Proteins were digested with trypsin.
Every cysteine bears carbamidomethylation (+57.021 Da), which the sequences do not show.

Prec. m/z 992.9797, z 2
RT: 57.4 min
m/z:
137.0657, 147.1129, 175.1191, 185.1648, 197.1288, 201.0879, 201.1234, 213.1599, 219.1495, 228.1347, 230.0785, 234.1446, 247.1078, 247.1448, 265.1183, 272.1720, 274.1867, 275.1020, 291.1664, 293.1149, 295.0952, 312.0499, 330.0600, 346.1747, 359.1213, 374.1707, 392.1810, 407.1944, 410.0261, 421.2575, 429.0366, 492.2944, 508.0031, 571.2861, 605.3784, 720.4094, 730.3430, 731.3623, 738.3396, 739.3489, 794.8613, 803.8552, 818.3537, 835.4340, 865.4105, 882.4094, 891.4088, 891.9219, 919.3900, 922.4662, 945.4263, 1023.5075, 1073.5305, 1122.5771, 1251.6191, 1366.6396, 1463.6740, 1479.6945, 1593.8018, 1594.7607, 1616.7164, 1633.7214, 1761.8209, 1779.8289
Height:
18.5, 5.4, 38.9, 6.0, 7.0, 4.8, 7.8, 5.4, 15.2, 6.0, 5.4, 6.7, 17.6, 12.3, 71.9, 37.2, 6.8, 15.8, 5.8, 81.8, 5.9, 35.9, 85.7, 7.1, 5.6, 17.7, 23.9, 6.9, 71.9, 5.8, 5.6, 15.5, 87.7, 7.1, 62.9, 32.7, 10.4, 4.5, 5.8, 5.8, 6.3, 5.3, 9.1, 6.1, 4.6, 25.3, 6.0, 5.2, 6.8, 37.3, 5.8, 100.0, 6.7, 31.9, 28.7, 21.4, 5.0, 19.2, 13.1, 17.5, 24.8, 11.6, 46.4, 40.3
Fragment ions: y1 at 175.1191, internal-VL-CO at 185.1648, internal-VT at 201.1234, internal-VL at 213.1599, internal-FV-CO at 219.1495, internal-LN at 228.1347, internal-ND at 230.0785, internal-FV at 247.1448, a2 at 265.1183, y2 at 274.1867, b2-H2O at 275.1020, b2 at 293.1149, internal-NDE at 359.1213, b3-H2O at 374.1707, b3 at 392.1810, y3 at 421.2575, y4 at 492.2944, y5 at 605.3784, y6 at 720.4094, y7 at 835.4340, y8 at 922.4662, b8-NH3 at 945.4263, y9 at 1023.5075, y10 at 1122.5771, y11 at 1251.6191, y12 at 1366.6396, y13-NH3 at 1463.6740, y14 at 1593.8018
Putative peptide: EYVLNDEVTSDDIAFVR
Confidence: 99%
Mods: none; Molecular formula: C87H133N21O32; Precursor error: +1.2 ppm; Bond coverage: 14 of 16; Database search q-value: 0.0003; Precursor neutral mass: 1983.945 Da; Residues the ladder does not order: E1-Y2, L4-N5